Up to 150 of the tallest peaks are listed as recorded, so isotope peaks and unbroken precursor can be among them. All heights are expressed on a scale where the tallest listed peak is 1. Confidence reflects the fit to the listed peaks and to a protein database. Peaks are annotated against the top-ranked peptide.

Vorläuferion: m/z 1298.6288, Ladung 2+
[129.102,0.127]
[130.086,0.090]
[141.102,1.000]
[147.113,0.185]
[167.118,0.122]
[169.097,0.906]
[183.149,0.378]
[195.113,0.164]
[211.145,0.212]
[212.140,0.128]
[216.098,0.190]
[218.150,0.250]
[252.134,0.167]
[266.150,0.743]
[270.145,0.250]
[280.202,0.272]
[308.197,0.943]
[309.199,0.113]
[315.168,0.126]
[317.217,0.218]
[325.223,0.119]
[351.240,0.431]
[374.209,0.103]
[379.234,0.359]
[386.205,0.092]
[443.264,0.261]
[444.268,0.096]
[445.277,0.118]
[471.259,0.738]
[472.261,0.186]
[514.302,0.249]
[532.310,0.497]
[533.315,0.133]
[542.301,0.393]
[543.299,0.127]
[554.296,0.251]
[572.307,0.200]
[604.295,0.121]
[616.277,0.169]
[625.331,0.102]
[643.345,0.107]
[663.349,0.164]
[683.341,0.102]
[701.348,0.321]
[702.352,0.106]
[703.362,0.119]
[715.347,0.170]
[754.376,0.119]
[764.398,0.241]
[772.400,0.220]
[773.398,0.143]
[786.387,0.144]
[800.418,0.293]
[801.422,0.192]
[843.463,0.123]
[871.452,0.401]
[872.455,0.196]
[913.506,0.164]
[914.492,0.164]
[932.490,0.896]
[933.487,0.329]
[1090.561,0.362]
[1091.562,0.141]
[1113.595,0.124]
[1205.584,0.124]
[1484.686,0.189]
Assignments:
a2 141.102
int. PPI 308.197
b2 169.097
y9 932.490
b3 266.150
int. PPIY 471.259
y5 532.310
a4 351.240
b8 871.452
b5 542.301
int. PI-CO 183.149
y11 1090.561
b4 379.234
y9 M+1 933.487
int. PPIYTE 701.348
y2 218.150
int. TPA 270.145
y5-H2O 514.302
y7 764.398
y3 317.217
int. PI 211.145
int. PPIYT 572.307
b8 M+1 872.455
int. SQ 216.098
int. PPIY M+1 472.261
y1 147.113
int. PATMSQ 616.277
int. TPA-H2O 252.134
y6 663.349
int. PP 195.113
y11 M+1 1091.562
y5 M+1 533.315
y1-H2O 129.102
b5 M+1 543.299
int. SQV 315.168
y12 1205.584
a8 843.463
int. PP-CO 167.118
int. PIYTE 604.295
b7-H2O 754.376
int. PIYTEV 703.362
y4 445.277
int. PPI M+1 309.199
b6 643.345
int. PPIYTE M+1 702.352
int. PIY 374.209
b6-H2O 625.331
int. SQVA 386.205
y1-NH3 130.086
Proposed sequence: APPIYTEVLEYDDGTPATMSQVAK
How sure: 0.99
Modified residues: none
Molecular formula: C115H178N26O40S
Monoisotopic mass: 2595.2414 Da
Error: +0.6 ppm
Cleavages seen: 16 of 23
Protein: Cytochrome c1, heme protein, mitochondrial (Cyc1, Q9D0M3)
Position in protein: 245-268
Measured neutral mass: 2595.243 Da

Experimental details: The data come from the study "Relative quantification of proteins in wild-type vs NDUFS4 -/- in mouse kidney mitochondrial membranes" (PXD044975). Source organism: Mus musculus. Sample conditions: material: kidney mitochondrial membranes; genotype: wild type; health: healthy; time: age 4-5 weeks. Digested with trypsin. Instrument and fragmentation method: Q Exactive HF, HCD.